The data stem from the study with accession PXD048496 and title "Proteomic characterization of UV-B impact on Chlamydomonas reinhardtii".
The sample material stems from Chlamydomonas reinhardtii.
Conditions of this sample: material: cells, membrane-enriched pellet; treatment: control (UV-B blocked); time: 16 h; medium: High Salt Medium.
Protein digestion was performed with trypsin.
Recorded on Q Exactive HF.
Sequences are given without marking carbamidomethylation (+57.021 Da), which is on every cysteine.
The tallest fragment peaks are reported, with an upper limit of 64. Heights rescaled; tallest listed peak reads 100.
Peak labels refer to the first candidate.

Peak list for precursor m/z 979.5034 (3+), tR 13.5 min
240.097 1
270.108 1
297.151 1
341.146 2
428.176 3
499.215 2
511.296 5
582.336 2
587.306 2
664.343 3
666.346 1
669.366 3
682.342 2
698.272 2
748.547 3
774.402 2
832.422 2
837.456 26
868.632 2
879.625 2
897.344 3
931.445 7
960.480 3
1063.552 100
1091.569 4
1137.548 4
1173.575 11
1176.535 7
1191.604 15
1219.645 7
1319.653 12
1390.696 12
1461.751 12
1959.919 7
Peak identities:
511.30: y(5)
582.34: y(6) +A
669.37: y(7) +S
837.46: y(9) +PA
1063.55: y(11) +PE
1191.60: y(12) +Q
1319.65: y(13) +Q
1390.70: y(14) +A
1461.75: y(15) +A
682.34: b(6)
1091.57: b(10)
1219.65: b(11) +Q
587.31: y(12)-H2O++
240.10: b(2)-H2O
664.34: b(6)-H2O
832.42: b(8)-H2O
960.48: b(9)-H2O
Hits: {"EQAKPQPAQLQQQAAQQPEPASAPAPAR": "90%"}
Calculated mass: 2935.4900 Da | Precursor mass error: -0.6 ppm | Matched intensity: 78% | Bonds covered: 12 of 27 | Protein: Uncharacterized protein (CHLRE_07g329000v5, A8IHE9) | Residues: 16-43 | Measured neutral mass: 2935.488 Da